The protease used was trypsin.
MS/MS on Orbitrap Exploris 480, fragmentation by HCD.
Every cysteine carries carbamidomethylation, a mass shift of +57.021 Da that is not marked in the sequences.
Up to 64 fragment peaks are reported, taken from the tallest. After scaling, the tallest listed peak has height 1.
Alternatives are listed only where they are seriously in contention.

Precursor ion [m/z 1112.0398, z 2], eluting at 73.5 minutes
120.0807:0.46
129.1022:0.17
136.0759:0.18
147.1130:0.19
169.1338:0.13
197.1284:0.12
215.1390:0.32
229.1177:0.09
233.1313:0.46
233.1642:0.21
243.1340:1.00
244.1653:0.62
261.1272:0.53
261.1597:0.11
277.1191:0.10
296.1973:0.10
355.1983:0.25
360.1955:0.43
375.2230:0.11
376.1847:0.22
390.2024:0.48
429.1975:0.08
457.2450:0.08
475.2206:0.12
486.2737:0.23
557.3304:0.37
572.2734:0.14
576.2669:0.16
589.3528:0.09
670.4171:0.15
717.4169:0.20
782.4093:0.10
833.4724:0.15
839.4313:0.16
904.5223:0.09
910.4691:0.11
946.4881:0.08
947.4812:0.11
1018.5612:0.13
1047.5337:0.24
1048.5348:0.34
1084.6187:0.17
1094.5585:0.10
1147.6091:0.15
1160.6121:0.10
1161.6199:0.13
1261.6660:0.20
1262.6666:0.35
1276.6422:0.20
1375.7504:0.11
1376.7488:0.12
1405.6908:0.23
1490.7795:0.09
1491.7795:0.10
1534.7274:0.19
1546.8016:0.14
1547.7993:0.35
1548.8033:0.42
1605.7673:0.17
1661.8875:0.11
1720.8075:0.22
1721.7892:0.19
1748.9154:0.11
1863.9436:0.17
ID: IEFLDAEEEENAYIALEPK
Assignment confidence: confident
Lower-ranked matches: nothing close
PTMs: none; Chemical formula: C100H151N21O36; Calculated mass: 2222.0631 Da; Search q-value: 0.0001; Measured neutral mass: 2222.065 Da
Matched peaks:
147.1130 y1
244.1653 y2
557.3304 y5
670.4171 y6
833.4724 y7
904.5223 y8
1018.5612 y9
1147.6091 y10
1276.6422 y11
1405.6908 y12
1534.7274 y13
1605.7673 y14
1720.8075 y15
243.1340 b2
390.2024 b3
129.1022 y1-H2O
355.1983 y3-H2O
215.1390 a2
229.1177 int. LD
233.1642 int. FL-CO
261.1597 int. FL
277.1191 int. EF
376.1847 int. FLD
429.1975 int. LDAE
120.0807 F immonium
136.0759 Y immonium
Likely co-fragmented peptide: M(ox)LVDSLGDITITNDGATILDK (2+, m/z 1111.07): b2 261.1272, b3 360.1955, y3 375.2230, b4 475.2206, y5 589.3528, y7 717.4169, y9 946.4881, y10 1047.5337, y11 1160.6121, y12 1261.6660, y15 1546.8016